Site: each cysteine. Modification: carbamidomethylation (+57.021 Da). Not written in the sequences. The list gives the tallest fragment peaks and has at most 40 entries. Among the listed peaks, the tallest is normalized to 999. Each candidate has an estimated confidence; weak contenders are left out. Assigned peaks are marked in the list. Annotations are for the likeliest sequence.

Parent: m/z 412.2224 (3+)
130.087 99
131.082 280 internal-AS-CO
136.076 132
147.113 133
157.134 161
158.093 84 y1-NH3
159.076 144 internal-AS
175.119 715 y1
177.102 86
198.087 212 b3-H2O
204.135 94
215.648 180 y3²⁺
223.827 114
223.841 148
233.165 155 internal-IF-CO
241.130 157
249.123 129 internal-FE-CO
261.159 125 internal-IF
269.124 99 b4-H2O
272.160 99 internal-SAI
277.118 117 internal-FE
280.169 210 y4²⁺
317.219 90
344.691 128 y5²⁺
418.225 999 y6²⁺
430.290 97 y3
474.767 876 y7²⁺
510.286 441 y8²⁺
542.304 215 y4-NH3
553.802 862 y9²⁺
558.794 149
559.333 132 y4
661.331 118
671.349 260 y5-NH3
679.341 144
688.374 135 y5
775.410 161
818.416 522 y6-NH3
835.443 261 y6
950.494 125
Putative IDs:
  GASAIFEEVRR (prob. 99%)
Modifications: none
Theoretical neutral mass: 1233.6466 Da
Error: -1.0 ppm
Intensity explained: 80%
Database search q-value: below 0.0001
Organism: Cajanus cajan
Observed mass: 1233.645 Da
Residues the ladder does not order: G1-A2, V9-R10

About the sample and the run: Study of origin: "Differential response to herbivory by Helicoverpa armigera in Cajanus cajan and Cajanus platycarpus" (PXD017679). The material is from Cajanus cajan. Leaf proteomes of pod borer susceptible Cajanus cajan and resistant wild relative Cajanus platycarpus are compared after Helicoverpa armigera herbivory. The design likely includes control and herbivore-fed leaves at time points such as 96 h. Sample details: material: leaf. Peptides were produced with trypsin as the protease. Instrument for these spectra: Q Exactive HF.